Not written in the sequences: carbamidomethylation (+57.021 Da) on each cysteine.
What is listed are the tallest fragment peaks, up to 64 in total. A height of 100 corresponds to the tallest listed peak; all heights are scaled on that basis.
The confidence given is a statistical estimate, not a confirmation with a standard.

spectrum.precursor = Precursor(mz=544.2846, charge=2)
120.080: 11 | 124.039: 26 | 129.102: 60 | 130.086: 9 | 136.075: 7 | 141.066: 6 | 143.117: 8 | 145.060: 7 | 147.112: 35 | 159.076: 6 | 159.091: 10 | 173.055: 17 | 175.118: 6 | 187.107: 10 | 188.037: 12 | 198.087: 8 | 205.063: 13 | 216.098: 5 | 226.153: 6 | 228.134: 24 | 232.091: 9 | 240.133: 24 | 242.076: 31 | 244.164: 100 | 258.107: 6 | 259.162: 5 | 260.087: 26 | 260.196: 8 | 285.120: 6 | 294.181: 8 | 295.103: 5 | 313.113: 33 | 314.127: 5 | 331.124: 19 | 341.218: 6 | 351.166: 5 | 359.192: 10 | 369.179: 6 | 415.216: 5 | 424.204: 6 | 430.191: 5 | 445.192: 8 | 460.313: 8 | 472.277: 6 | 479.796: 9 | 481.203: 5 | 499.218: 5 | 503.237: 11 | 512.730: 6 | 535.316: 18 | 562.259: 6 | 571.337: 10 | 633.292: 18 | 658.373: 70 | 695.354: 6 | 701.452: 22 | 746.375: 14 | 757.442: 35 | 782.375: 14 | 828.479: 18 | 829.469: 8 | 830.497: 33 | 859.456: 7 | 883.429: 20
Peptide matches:
  DGSAVSVIDPK 99%
Mods: none
Molecular formula: C46H78N12O18
Monoisotopic mass: 1086.5557 Da
Intensity explained: 57%
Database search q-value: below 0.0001
Neutral mass: 1086.555 Da
Stretches of unproven order: D1-G2
Identified fragments: y_1-H2O at 129.10; y_1-NH3 at 130.09; SA-H2O internal at 141.07; a_2 at 145.06; y_1 at 147.11; SA internal at 159.08; b_2 at 173.06; VS internal at 187.11; GSA-H2O internal at 198.09; GSA internal at 216.10; y_2-H2O at 226.15; a_3 at 232.09; b_3-H2O at 242.08; y_2 at 244.16; b_3 at 260.09; b_4-H2O at 313.11; b_4 at 331.12; y_3 at 359.19; SVID internal at 415.22; b_5 at 430.19; y_4 at 472.28; b_6-H2O at 499.22; y_5 at 571.34; y_6 at 658.37; y_7 at 757.44; y_8 at 828.48

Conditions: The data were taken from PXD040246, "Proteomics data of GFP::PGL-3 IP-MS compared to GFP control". The sample under study is from Caenorhabditis elegans. The sample: material: embryos; treatment: heat stress (26 °C); extract: GFP-Trap immunoprecipitation. Proteolysis was carried out with trypsin. How were the spectra acquired? On Orbitrap Exploris 480, using HCD.